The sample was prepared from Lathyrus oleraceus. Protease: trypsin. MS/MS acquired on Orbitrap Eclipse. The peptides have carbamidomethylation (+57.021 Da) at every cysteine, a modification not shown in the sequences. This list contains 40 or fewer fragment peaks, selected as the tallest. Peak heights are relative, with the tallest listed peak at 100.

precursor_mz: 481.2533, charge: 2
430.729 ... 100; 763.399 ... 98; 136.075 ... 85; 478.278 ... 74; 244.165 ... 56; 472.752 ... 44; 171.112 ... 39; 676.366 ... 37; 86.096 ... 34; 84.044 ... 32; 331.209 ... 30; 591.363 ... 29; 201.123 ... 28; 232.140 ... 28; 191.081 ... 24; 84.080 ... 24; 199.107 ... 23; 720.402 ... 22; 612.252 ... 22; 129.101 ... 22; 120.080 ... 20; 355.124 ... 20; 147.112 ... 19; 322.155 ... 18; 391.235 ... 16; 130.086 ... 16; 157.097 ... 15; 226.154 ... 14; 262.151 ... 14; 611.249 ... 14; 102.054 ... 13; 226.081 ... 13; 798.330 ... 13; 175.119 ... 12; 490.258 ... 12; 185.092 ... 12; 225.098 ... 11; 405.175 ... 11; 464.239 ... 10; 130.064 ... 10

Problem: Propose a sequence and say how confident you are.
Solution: TPSGVEFPK - 0.99

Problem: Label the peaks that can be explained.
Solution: 147.112 -> y1, 244.165 -> y2, 391.235 -> y3, 676.366 -> y6, 763.399 -> y7, 430.729 -> y8^2+, 199.107 -> b2, 129.101 -> y1-18, 130.086 -> y1-17, 226.154 -> y2-18, 171.112 -> a2, 84.044 -> E-18 immonium, 84.080 -> K-17 immonium, 102.054 -> E immonium, 120.080 -> F immonium
Looks chimeric with: QNELFVGR (2+, m/z 481.76): 175.119 -> y1, 232.140 -> y2, 331.209 -> y3, 478.278 -> y4, 591.363 -> y5, 720.402 -> y6